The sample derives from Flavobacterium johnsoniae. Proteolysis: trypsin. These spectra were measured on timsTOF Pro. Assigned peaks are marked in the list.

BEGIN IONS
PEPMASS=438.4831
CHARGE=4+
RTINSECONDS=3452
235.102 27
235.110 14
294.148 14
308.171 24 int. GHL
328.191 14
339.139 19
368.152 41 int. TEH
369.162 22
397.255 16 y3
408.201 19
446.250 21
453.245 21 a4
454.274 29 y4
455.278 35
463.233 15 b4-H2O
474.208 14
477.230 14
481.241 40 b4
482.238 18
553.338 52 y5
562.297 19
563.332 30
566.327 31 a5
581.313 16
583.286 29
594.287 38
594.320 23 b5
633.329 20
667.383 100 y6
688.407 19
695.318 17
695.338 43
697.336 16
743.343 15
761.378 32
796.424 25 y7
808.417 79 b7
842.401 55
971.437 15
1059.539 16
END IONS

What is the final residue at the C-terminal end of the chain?
Lysine, i.e. K.

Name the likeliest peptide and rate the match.
LTEHIVDFENVGHLK
Confidence in the match: 99%

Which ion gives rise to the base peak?
mz=667.383; ion=y6; description=the last 6 residues (NVGHLK), charge 1+

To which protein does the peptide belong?
NAD(P)-binding domain-containing protein (Fjoh_3938, A5FCX2), residues 44 to 58.

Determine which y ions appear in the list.
y3, y4, y5, y6 and y7.

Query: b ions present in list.
b4, b5 and b7.